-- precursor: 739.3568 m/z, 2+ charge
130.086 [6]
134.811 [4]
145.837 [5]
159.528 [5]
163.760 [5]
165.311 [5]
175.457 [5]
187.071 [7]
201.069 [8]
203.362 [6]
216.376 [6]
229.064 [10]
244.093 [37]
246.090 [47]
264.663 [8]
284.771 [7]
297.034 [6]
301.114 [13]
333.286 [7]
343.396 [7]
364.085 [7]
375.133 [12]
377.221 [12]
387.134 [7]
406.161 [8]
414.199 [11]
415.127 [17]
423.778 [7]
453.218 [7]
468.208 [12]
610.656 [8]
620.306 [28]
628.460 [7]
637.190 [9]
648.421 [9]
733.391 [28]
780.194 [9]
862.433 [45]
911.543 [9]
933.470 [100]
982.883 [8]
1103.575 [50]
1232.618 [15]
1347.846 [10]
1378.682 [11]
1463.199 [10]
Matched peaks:
ion	m/z
y_3 +MVK	377.221
y_5 +QD	620.306
y_6 +I	733.391
y_7 +E	862.433
y_8 +A	933.470
y_10 +GL	1103.575
y_11 +E	1232.618
b_2 +MN	246.090
b_3 +E	375.133
y_1-NH3	130.086
b_2-NH3	229.064
b_4-NH3	415.127
internal-EG	187.071
internal-NE	244.093
internal-NEG	301.114
internal-NEGL	414.199
Best hit: MNEGLAEIQDMVK
Estimated probability: 99%
Molecular formula: C61H104N16O22S2; Mass error: +2.6 ppm; Matched intensity: 66%; Bond coverage: 7 of 12; Protein match: Phasin domain-containing protein (THSYN_06765, A0A2K8U534); Location: 125-137; Measured neutral mass: 1476.699 Da; Residues whose order the peaks leave open: M1-N2, G4-L5, Q9-D10, M11-K13

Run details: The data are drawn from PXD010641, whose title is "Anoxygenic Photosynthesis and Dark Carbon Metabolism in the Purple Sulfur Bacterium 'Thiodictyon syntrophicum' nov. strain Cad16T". The sample material stems from Candidatus Thiodictyon syntrophicum str. Cad16. The proteins underwent trypsin digestion. Mass spectrometer Q Exactive, fragmentation HCD.